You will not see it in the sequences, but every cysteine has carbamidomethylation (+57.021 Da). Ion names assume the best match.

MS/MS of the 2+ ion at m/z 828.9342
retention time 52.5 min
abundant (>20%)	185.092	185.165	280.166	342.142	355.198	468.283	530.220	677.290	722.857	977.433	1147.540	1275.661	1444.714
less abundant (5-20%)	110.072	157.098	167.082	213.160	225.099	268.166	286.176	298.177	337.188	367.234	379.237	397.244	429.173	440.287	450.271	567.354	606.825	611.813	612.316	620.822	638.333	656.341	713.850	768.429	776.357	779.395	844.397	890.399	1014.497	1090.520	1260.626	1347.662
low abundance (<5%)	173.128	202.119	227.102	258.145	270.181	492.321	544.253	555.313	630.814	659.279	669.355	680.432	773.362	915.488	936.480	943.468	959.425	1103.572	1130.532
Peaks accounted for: 342.142 (y3), 429.173 (y4), 530.220 (y5), 677.290 (y6), 776.357 (y7), 890.399 (y8), 977.433 (y9), 1090.520 (y10), 1147.540 (y11), 1260.626 (y12), 630.814 (y12 2+), 1347.662 (y13), 1444.714 (y14), 722.857 (y14 2+), 779.395 (y15 2+), 213.160 (b2), 397.244 (b4), 567.354 (b6), 680.432 (b7), 659.279 (y6-H2O), 959.425 (y9-H2O), 713.850 (y14-H2O 2+), 379.237 (b4-H2O), 492.321 (b5-H2O), 185.165 (a2), 157.098 (int PS-CO), 167.082 (int PS-H2O), 185.092 (int PS), 225.099 (int SH), 258.145 (int SLG), 280.166 (int LPS-H2O), 298.177 (int LPS), 355.198 (int PSLG), 468.283 (int PSLGI), 555.313 (int PSLGIS), 110.072 (imm(H))
ID: VLPSLGISNVFTSHAD
Confidence: 0.99
Also possible: -
Modified residues: none
Mass error: +1.2 ppm
Explained intensity: 77%
Bond coverage: 13 of 15
Source protein: Plasma serine protease inhibitor (SERPINA5, P05154)
Location: 317-332
Taxon: Homo sapiens
Residues whose order the peaks leave open: H14-D16

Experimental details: The biological source of the sample is Homo sapiens. Spectra were acquired by HCD fragmentation.